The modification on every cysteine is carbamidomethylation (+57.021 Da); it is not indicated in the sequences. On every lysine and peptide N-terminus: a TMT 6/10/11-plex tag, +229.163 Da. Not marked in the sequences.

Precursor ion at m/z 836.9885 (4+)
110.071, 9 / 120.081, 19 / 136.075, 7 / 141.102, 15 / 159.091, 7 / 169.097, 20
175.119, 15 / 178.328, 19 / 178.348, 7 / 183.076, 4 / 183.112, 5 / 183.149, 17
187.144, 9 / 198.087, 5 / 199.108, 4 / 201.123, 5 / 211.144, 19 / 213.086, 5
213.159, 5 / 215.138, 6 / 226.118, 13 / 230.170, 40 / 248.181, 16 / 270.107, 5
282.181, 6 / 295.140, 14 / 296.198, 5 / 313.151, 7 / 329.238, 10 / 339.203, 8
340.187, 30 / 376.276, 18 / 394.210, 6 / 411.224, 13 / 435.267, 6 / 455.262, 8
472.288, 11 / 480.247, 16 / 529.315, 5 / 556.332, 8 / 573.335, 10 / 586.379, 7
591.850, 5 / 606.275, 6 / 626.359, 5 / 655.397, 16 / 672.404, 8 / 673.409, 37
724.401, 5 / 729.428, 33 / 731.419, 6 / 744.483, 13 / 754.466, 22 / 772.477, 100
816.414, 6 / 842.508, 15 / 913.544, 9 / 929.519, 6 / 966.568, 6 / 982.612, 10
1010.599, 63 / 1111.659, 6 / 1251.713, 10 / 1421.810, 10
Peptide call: VLGSSVPLEASVLVTIEPAGSVPALGVTPTVR
Est. probability: 0.90
Other possibilities: nothing close
Formula: C148[13C]4H259N36[15N]O46
Calculated mass: 3343.9169 Da
Share of listed intensity explained: 74%
Bond coverage: 15 of 31
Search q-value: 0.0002
Protein: Basement membrane-specific heparan sulfate proteoglycan core protein (HSPG2, P98160)
Protein's organism: Homo sapiens
Fragment ions: 772.477 b6 | 1010.599 y10 | 230.170 tag ion | 673.409 b5 | 729.428 y7 | 340.187 internal-PLE | 754.466 b6-H2O | 169.097 internal-PA | 211.144 internal-PL | 183.149 internal-PL-CO | 655.397 b5-H2O | 842.508 y8 | 141.102 internal-PA-CO | 175.119 y1 | 411.224 internal-PLEA | 226.118 internal-PAG | 744.483 a6 | 472.288 y4 | 1421.810 y15 | 1251.713 b11-H2O | 573.335 y5 | 329.238 b1 | 982.612 b8 | 913.544 y9 | 187.144 internal-TI-CO | 455.262 y4-NH3 | 672.404 y6 | 339.203 internal-PALG | 313.151 internal-PAGS | 586.379 b4 | 282.181 internal-PAL | 1111.659 b9 | 215.138 internal-TI | 201.123 internal-VT | 183.112 internal-VT-H2O | 213.159 internal-VL | 199.108 internal-TP

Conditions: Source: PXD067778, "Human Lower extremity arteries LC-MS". Sample: Homo sapiens. Experimental condition: material: lower extremity artery. Enzyme: trypsin. The mass spectrometer used was TripleTOF 5600, with HCD as the fragmentation method.